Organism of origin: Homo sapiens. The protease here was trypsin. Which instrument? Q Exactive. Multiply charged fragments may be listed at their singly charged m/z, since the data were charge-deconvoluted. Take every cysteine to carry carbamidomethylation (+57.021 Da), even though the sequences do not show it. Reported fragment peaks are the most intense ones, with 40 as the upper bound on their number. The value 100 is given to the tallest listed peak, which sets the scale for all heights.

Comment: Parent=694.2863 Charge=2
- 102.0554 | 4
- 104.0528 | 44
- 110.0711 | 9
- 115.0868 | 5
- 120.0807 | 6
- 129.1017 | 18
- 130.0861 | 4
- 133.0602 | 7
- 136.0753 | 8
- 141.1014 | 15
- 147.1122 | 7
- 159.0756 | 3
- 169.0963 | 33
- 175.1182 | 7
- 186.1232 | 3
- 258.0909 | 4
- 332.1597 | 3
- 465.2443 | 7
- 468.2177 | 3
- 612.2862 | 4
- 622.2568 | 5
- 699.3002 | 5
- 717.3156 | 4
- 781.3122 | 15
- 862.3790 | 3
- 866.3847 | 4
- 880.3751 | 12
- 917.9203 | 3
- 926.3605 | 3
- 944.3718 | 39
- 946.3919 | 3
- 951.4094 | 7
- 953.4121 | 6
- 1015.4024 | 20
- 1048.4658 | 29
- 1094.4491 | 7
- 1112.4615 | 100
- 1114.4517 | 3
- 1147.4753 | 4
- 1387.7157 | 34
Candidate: GSMPAYSGNNM[Oxidation]DK (0.99)
Calculated mass: 1386.5544 Da
Error: +2.6 ppm
Intensity explained: 75%
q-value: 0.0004
Protein's organism: Homo sapiens
Precursor neutral mass: 1386.558 Da
Residues whose order the peaks leave open: G1-S2, S7-D12
Peak assignments: 147.1122 = y1 +K; 781.3122 = y7; 944.3718 = y8 +Y; 1015.4024 = y9 +A; 1112.4615 = y10 +P; 622.2568 = y11^2 +M; 129.1017 = y1-18; 130.0861 = y1-17; 717.3156 = y7-64; 880.3751 = y8-64; 926.3605 = y8-18; 951.4094 = y9-64; 1048.4658 = y10-64; 1094.4491 = y10-18; 258.0909 = b3-18; 141.1014 = internal PA-28; 169.0963 = internal PA; 332.1597 = internal PAY; 104.0528 = imm M; 136.0753 = imm Y